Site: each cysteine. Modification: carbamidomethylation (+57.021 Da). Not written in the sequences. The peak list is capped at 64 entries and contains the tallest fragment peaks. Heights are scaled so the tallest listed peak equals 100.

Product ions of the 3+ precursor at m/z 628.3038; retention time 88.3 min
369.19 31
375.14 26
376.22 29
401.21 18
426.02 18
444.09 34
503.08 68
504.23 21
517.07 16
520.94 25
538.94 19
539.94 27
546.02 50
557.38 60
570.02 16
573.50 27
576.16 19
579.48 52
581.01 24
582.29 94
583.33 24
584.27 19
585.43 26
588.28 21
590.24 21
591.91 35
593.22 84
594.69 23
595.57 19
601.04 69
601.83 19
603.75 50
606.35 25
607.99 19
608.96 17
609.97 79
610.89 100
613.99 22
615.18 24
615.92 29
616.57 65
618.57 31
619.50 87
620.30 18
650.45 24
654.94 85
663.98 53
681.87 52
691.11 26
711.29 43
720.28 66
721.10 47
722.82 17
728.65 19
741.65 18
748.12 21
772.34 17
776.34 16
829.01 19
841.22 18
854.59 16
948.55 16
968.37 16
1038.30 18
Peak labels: y3+ (375.14), b5-H2O+ (426.02), b5+ (444.09), y4+ (503.08), y4+ isotope (504.23), b6+ (557.38), y9++ (582.29), y5+ (650.45), y10++ (663.98), b12-H2O++ (681.87), b12++ (691.11), b7+ or y11++ (720.28)
Proposed sequence: N[+0.9840]GDGVIYPWETFQSLR (80%); else another sequence or form (20%)
Neutral mass: 1881.890 Da

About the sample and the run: Digestion was done with trypsin. Tandem mass spectra were obtained by CID. MS2 resolution: low (0.5 m/z tolerance).